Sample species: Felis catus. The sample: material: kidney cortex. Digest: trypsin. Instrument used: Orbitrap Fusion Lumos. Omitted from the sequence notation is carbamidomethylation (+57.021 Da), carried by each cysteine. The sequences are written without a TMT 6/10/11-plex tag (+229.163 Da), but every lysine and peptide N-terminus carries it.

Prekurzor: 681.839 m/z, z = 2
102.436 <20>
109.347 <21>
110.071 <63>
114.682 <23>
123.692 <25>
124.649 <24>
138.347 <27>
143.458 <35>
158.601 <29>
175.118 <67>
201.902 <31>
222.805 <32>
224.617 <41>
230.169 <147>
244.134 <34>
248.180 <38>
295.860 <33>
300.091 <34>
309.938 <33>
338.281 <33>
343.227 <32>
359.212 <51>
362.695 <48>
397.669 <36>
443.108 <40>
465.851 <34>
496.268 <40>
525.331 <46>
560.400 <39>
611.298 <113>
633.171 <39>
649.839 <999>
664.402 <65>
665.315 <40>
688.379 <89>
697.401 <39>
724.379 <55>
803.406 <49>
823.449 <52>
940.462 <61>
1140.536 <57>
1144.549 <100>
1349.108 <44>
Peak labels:
| m/z | ion |
|---|---|
| 175.12 | y1 |
| 359.21 | b1 |
| 496.27 | b2 |
| 611.30 | b3 |
| 724.38 | b4 |
| 362.70 | b4²⁺ |
| 823.45 | b5 |
| 688.38 | y6-CH4SO |
| 803.41 | y7-CH4SO |
| 940.46 | y8-CH4SO |
| 649.84 | precursor-CH4SO²⁺ |
| 110.07 | imm. H |
| 230.17 | whole tag |
Best hit: EHDLVM(+15.99)SMR, probability 50%; EHDLVMSM(+15.99)R, probability 50%
The doubt is over which residue is modified.
Taxon: Felis catus